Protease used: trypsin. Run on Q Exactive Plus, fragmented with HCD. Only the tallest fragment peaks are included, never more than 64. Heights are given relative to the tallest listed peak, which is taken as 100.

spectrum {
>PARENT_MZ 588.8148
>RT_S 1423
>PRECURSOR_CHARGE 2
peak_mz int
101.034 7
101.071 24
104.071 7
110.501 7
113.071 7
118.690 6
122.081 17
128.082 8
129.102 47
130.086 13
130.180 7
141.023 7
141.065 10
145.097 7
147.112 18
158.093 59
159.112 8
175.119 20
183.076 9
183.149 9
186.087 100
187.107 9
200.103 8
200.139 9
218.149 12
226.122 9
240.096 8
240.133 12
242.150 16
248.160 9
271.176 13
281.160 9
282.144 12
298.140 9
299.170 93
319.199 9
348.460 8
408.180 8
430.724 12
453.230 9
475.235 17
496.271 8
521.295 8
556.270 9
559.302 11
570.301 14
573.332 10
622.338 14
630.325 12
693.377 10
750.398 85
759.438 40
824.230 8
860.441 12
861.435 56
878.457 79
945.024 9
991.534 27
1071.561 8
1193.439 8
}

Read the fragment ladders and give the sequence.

The precursor ion (m/z 588.8148, charge 2+) has a neutral mass of 1175.615 Da.

y-ion ladder, read starting at the C-terminus, from H2O plus a proton (19.018):
y1 147.112: +128.094 = K
y2 248.160: +101.048 = T
y3 319.199: +71.039 = A
y5 521.295: +202.096 = perhaps A + M, or T + T (order unknown)
y6 622.338: +101.043 = T
y7 693.377: +71.039 = A
y8 750.398: +57.021 = G
y9 878.457: +128.059 = Q
y10 991.534: +113.077 = L/I
Gap between the last y ion and the whole peptide (MH+): 185.09 = perhaps A + N, or G + Q (order unknown)

b series (read from the N-terminus; start 1.007, a proton):
b2 186.087: +185.080 = perhaps A + N, or G + Q (order unknown)
b3 299.170: +113.083 = L/I

Result: [185.080 Da]LQGAT[202.096 Da]ATK, incomplete where a mass is shown. Each L may be isoleucine.

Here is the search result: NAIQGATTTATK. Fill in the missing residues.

185.080 = NA (calculated 185.080)
202.096 = TT (calculated 202.095)
Calculated mass 1175.615 Da; observed 1175.615 Da.

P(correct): 0.99
Peaks accounted for: imm(Q) = 101.071 | y(1)-H2O = 129.102 | y(1)-NH3 = 130.086 | y(1) = 147.112 | a(2) = 158.093 | b(2) = 186.087 | int IQ = 242.150 | y(2) = 248.160 | a(3) = 271.176 | b(3)-H2O = 281.160 | b(3)-NH3 = 282.144 | b(3) = 299.170 | y(3) = 319.199 | y(9)-H2O^2 = 430.724 | y(10)^2 = 496.271 | y(5) = 521.295 | y(6) = 622.338 | y(7) = 693.377 | y(8) = 750.398 | y(9)-H2O = 860.441 | y(9)-NH3 = 861.435 | y(9) = 878.457 | y(10) = 991.534